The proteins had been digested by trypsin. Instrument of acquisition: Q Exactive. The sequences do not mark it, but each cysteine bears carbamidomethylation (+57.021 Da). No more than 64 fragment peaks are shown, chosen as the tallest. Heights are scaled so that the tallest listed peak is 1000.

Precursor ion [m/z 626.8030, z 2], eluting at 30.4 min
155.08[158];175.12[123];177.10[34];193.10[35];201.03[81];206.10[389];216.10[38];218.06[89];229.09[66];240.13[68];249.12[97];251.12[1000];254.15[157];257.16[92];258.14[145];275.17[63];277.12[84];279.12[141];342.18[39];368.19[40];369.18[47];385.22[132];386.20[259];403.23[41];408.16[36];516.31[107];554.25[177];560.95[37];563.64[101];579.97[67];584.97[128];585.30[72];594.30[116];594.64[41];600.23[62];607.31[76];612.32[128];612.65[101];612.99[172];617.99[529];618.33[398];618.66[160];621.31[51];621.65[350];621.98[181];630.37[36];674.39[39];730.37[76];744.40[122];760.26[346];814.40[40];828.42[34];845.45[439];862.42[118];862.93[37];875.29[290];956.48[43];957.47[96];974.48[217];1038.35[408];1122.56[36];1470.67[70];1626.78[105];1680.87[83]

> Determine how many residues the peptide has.
It has 10 residues.

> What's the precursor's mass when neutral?
Result 1251.591 Da; calc: (m/z − 1.00728) × 2.

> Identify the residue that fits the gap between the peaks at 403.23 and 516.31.
Here the gap is 113.08, a match for leucine or isoleucine (L/I) with its residue mass of 113.08.

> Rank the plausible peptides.
MFETNNLQQK
Assignment confidence: 99%

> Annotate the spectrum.
251.12 a2; 845.45 y7; 386.20 y3-NH3; 974.48 y8; 258.14 y2-NH3; 279.12 b2; 385.22 y3-H2O; 744.40 y6; 516.31 y4; 957.47 y8-NH3; 257.16 y2-H2O; 275.17 y2; 956.48 y8-H2O; 403.23 y3; 342.18 int(NNL); 630.37 y5; 408.16 b3; 828.42 y7-NH3

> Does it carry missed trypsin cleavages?
No, none.